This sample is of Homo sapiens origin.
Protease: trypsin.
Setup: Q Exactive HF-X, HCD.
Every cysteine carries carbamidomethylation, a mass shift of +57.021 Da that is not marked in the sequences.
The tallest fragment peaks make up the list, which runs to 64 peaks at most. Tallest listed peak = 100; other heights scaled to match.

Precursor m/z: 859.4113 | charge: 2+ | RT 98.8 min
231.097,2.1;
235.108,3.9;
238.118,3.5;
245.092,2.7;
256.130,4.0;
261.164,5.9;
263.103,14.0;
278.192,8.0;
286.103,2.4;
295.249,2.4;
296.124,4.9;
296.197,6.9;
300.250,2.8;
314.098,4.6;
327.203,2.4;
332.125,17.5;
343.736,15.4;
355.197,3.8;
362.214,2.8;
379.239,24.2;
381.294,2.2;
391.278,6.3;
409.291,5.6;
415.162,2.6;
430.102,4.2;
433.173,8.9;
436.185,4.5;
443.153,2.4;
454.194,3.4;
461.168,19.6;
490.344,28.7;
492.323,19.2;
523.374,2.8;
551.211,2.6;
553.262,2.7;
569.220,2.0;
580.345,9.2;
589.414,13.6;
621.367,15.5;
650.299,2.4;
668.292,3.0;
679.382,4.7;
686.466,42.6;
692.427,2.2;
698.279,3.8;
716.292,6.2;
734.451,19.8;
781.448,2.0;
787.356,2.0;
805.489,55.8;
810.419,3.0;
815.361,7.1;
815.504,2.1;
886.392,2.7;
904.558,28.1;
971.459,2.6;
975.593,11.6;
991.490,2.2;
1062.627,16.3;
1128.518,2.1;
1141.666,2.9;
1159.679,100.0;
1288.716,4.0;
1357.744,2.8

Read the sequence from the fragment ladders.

The precursor has m/z 859.4113 and charge 2+, which gives a neutral mass of 1716.808 Da.

With water plus a proton (19.018) as the starting point, the y ladder from the C-terminus reads:
y 379.239: +360.221 = unidentified residues
y 492.323: +113.084 = L/I
y 621.367: +129.044 = E
y 734.451: +113.084 = L/I
y 805.489: +71.038 = A
y 904.558: +99.069 = V
y 975.593: +71.035 = A
y 1062.627: +87.034 = S
y 1159.679: +97.052 = P
y 1288.716: +129.037 = E
Last y -> MH+ (whole peptide): 429.10 = unidentified residues

b series from the N-terminal end, starting value H+ (1.007):
b2 263.103: +262.096 = possibly D + F, or M + M (order not shown)
b3 430.102: +166.999 = S(+79.97)

Result: (262.096 Da)S(+79.97)EPSAVALEL(360.221 Da), incomplete where a mass is shown. Leu and Ile weigh the same, so both are written L.

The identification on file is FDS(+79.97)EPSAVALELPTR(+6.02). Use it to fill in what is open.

262.096 Da is FD, whose residues add up to 262.095.
360.221 Da is PTR(+6.02), whose residues add up to 360.222.
Whole peptide: calculated 1716.807 Da, measured 1716.808.

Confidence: highly likely
Explained peaks:
a2: 235.108
internal-PSA-H2O: 238.118
b2-H2O: 245.092
internal-PSA: 256.130
b2: 263.103
b3-H3PO4: 332.125
internal-PSAV: 355.197
y3-NH3: 362.214
y3: 379.239
b3: 430.102
b4-H3PO4: 461.168
y4: 492.323
y11 2+: 580.345
y5: 621.367
y13-H3PO4 2+: 679.382
b7-H3PO4: 716.292
y6: 734.451
y7: 805.489
parent-H3PO4 2+: 810.419
b8-H3PO4: 815.361
b9-H3PO4: 886.392
y8: 904.558
y9: 975.593
y10: 1062.627
b11-H3PO4: 1128.518
y11-H2O: 1141.666
y11: 1159.679
y12: 1288.716
y13-H3PO4: 1357.744